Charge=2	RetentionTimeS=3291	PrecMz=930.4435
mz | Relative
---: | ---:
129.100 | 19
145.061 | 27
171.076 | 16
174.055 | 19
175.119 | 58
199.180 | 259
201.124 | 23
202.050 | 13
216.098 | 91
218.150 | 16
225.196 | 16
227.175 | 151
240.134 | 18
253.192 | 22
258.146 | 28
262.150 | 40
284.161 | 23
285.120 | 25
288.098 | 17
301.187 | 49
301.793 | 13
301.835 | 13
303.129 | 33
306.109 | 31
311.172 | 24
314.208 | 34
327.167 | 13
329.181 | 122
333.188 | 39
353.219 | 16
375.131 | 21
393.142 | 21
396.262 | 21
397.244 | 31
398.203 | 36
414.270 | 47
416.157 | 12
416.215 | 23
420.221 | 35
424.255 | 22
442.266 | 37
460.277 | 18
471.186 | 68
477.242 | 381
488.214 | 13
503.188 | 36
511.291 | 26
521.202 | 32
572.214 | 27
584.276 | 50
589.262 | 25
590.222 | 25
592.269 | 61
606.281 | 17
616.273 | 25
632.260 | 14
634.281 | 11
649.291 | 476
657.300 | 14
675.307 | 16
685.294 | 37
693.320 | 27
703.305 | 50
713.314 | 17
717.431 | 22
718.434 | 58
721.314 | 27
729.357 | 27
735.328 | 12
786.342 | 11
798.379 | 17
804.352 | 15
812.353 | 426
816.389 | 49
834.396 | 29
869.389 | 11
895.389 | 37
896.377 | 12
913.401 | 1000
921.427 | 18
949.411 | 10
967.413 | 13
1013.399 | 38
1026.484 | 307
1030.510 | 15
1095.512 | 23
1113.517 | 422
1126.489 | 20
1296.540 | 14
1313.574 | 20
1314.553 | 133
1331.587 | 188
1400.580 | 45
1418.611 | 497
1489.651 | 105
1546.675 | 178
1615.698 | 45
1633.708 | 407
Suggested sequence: LLSGASW[+31.9898]SITYGDGSASR
Probability: 0.90
Alternative assignments: nothing close
Monoisotopic mass: 1858.8697 Da | Mass error: +1.5 ppm | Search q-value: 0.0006 | Taxon: Sordaria macrospora | Residues whose order the peaks leave open: none
Peaks accounted for:
145.061	internal SG
175.119	y(1)+
199.180	a(2)+
201.124	internal LS
216.098	internal SGA
227.175	b(2)+
240.134	internal LSG-H2O
258.146	internal LSG
262.150	y(2)+
288.098	internal SW[+31.9898]-H2O
303.129	internal SGAS
306.109	internal SW[+31.9898]
314.208	b(3)+
329.181	internal LSGA
333.188	y(3)+
353.219	b(4)-H2O+
375.131	internal SW[+31.9898]S-H2O
393.142	internal SW[+31.9898]S
414.270	a(5)+
420.221	y(4)+
424.255	b(5)-H2O+
442.266	b(5)+
477.242	y(5)+
511.291	b(6)-H2O+
592.269	y(6)+
632.260	y(7)-NH3+
649.291	y(7)+
729.357	b(7)-H2O+
812.353	y(8)+
816.389	b(8)-H2O+
834.396	b(8)+
895.389	y(9)-H2O+
896.377	y(9)-NH3+
913.401	y(9)+
1026.484	y(10)+
1030.510	b(10)-H2O+
1095.512	y(11)-H2O+
1113.517	y(11)+
1313.574	y(12)-H2O+
1314.553	y(12)-NH3+
1331.587	y(12)+
1418.611	y(13)+
1489.651	y(14)+
1546.675	y(15)+
1615.698	y(16)-H2O+
1633.708	y(16)+

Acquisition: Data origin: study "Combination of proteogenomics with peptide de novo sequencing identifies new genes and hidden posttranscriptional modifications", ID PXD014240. Sampled organism(s): Sordaria macrospora. Digestion of the proteins employed trypsin.